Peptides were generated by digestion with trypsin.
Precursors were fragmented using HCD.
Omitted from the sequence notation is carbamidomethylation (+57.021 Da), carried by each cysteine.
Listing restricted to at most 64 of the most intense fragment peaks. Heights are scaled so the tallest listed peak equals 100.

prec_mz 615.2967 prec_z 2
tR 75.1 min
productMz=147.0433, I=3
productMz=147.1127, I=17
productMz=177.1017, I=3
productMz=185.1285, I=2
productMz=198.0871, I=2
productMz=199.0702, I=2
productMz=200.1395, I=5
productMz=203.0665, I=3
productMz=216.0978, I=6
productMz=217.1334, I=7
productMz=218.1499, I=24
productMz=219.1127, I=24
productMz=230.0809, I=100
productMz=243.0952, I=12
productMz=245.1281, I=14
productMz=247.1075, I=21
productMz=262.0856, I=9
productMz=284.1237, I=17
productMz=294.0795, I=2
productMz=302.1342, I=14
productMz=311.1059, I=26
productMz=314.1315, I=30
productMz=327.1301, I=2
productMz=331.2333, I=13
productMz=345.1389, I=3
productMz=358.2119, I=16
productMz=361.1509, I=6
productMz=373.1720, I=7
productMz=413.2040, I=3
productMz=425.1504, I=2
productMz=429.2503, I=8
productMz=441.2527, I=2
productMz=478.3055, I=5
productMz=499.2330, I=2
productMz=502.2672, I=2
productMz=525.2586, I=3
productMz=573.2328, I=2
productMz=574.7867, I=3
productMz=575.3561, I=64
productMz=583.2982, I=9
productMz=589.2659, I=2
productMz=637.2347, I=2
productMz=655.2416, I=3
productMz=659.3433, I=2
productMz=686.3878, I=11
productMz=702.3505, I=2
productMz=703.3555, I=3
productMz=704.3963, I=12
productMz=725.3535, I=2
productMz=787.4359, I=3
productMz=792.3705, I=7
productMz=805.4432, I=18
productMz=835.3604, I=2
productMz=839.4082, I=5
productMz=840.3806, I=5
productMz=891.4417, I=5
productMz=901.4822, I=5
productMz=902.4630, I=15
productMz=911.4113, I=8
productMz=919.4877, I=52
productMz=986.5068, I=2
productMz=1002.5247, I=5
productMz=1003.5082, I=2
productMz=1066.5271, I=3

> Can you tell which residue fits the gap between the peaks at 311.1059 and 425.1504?
The interval measures 114.0445 and matches asparagine (N), residue mass 114.0429.

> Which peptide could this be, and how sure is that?
1. YM(ox)NTEPFLAK - almost certain, 99%

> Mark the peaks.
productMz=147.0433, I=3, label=n/a
productMz=147.1127, I=17, label=y(1)+
productMz=177.1017, I=3, label=n/a
productMz=185.1285, I=2, label=int. LA
productMz=198.0871, I=2, label=int. NT-H2O
productMz=199.0702, I=2, label=n/a
productMz=200.1395, I=5, label=y(2)-H2O+
productMz=203.0665, I=3, label=n/a
productMz=216.0978, I=6, label=int. NT
productMz=217.1334, I=7, label=int. PF-CO
productMz=218.1499, I=24, label=y(2)+
productMz=219.1127, I=24, label=n/a
productMz=230.0809, I=100, label=n/a
productMz=243.0952, I=12, label=n/a
productMz=245.1281, I=14, label=int. PF
productMz=247.1075, I=21, label=b(2)-CH4SO+
productMz=262.0856, I=9, label=int. M(ox)N
productMz=284.1237, I=17, label=n/a
productMz=294.0795, I=2, label=n/a
productMz=302.1342, I=14, label=n/a
productMz=311.1059, I=26, label=b(2)+
productMz=314.1315, I=30, label=n/a
productMz=327.1301, I=2, label=int. NTE-H2O
productMz=331.2333, I=13, label=y(3)+
productMz=345.1389, I=3, label=int. NTE
productMz=358.2119, I=16, label=int. PFL
productMz=361.1509, I=6, label=b(3)-CH4SO+
productMz=373.1720, I=7, label=n/a
productMz=413.2040, I=3, label=n/a
productMz=425.1504, I=2, label=b(3)+
productMz=429.2503, I=8, label=int. PFLA
productMz=441.2527, I=2, label=n/a
productMz=478.3055, I=5, label=y(4)+
productMz=499.2330, I=2, label=n/a
productMz=502.2672, I=2, label=n/a
productMz=525.2586, I=3, label=y(9)-NH3++
productMz=573.2328, I=2, label=n/a
productMz=574.7867, I=3, label=n/a
productMz=575.3561, I=64, label=y(5)+
productMz=583.2982, I=9, label=precursor-CH4SO++
productMz=589.2659, I=2, label=n/a
productMz=637.2347, I=2, label=b(5)-H2O+
productMz=655.2416, I=3, label=b(5)+
productMz=659.3433, I=2, label=n/a
productMz=686.3878, I=11, label=y(6)-H2O+
productMz=702.3505, I=2, label=n/a
productMz=703.3555, I=3, label=n/a
productMz=704.3963, I=12, label=y(6)+
productMz=725.3535, I=2, label=n/a
productMz=787.4359, I=3, label=y(7)-H2O+
productMz=792.3705, I=7, label=n/a
productMz=805.4432, I=18, label=y(7)+
productMz=835.3604, I=2, label=b(7)-CH4SO+
productMz=839.4082, I=5, label=n/a
productMz=840.3806, I=5, label=n/a
productMz=891.4417, I=5, label=n/a
productMz=901.4822, I=5, label=y(8)-H2O+
productMz=902.4630, I=15, label=y(8)-NH3+
productMz=911.4113, I=8, label=n/a
productMz=919.4877, I=52, label=y(8)+
productMz=986.5068, I=2, label=n/a
productMz=1002.5247, I=5, label=y(9)-CH4SO+
productMz=1003.5082, I=2, label=n/a
productMz=1066.5271, I=3, label=y(9)+

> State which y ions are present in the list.
y1, y2, y3, y4, y5, y6, y7, y8 and y9.

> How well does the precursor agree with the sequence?
The theoretical m/z is 615.2972, which gives an error of -0.8 ppm.

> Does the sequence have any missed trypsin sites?
The peptide contains none.

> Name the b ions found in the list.
b2, b3 and b5.